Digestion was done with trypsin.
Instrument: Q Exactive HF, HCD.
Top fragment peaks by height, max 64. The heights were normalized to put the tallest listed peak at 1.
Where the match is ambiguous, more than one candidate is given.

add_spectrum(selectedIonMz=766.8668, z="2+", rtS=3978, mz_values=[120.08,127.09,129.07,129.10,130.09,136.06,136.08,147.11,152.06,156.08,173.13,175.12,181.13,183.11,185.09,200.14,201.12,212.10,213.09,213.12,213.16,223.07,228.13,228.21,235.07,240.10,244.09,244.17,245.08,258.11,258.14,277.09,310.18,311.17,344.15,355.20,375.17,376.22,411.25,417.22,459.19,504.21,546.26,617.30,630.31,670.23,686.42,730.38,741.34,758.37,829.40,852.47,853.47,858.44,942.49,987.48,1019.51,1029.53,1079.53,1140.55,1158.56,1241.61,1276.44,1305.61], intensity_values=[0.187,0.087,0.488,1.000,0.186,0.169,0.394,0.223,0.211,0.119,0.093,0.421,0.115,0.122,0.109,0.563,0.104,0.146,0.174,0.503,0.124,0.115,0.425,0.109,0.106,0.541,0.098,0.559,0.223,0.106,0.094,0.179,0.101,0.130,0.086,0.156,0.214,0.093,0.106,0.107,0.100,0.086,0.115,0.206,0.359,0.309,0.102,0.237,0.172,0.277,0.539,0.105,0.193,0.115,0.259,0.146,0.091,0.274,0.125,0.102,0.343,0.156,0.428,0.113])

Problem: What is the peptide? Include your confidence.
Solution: NLM[Oxidation]ESLAQGAEEPK (very strong)

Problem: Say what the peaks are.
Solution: y(1)-H2O = 129.10 | y(1)-NH3 = 130.09 | y(1) = 147.11 | a(2) = 200.14 | b(2) = 228.13 | internal-GAE-H2O = 240.10 | y(2) = 244.17 | internal-GAE = 258.11 | b(3)-CH4SO = 311.17 | y(3)-H2O = 355.20 | b(3) = 375.17 | b(4) = 504.21 | y(6) = 630.31 | y(7)-NH3 = 741.34 | y(7) = 758.37 | y(8) = 829.40 | y(9) = 942.49 | y(10) = 1029.53 | y(11)-H2O = 1140.55 | y(11) = 1158.56 | y(12)-CH4SO = 1241.61 | y(12) = 1305.61

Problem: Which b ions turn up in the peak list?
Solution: b2, b3 and b4.